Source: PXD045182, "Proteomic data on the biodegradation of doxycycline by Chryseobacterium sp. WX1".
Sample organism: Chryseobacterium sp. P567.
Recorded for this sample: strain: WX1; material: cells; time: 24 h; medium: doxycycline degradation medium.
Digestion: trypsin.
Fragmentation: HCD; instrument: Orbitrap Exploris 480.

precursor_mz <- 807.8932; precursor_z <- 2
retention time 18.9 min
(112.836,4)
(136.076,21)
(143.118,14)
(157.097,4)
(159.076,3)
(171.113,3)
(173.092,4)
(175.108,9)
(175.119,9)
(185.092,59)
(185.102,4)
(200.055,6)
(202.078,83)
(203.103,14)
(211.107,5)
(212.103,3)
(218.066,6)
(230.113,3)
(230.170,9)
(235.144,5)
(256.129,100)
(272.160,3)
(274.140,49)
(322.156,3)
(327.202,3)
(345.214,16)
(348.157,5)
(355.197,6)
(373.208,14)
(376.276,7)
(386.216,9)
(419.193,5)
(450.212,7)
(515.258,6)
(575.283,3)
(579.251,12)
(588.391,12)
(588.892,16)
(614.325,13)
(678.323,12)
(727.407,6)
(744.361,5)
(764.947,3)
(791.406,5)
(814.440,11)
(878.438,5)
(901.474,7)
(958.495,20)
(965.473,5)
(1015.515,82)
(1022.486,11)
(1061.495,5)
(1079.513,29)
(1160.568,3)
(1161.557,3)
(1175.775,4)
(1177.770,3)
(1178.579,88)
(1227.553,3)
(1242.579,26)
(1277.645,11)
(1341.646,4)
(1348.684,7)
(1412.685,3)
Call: TTAVYGGSSIVEQM[Oxidation]R (very high)
Mods: oxidation on M14; Elemental formula: C67H111N19O25S; Calculated mass: 1613.7719 Da; Share of listed intensity explained: 78%; Bonds covered: 13 of 14; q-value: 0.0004; Observed mass: 1613.772 Da; Order not shown by the fragments: none
Interpreted peaks:
mz,ion
136.076,Y immonium
143.118,internal AV-CO
171.113,internal AV
173.092,internal TA
175.108,a2
175.119,y1
185.092,b2-H2O
203.103,b2
256.129,b3-H2O
272.160,internal TAV
274.140,b3
322.156,y2
345.214,a4
355.197,b4-H2O
373.208,b4
386.216,y3-CH4SO
450.212,y3
515.258,y4-CH4SO
575.283,b6-H2O
579.251,y4
614.325,y5-CH4SO
678.323,y5
727.407,y6-CH4SO
791.406,y6
814.440,y7-CH4SO
878.438,y7
901.474,y8-CH4SO
958.495,y9-CH4SO
965.473,y8
1015.515,y10-CH4SO
1022.486,y9
1061.495,y10-H2O
1079.513,y10
1178.579,y11-CH4SO
1242.579,y11
1277.645,y12-CH4SO
1341.646,y12
1348.684,y13-CH4SO
1412.685,y13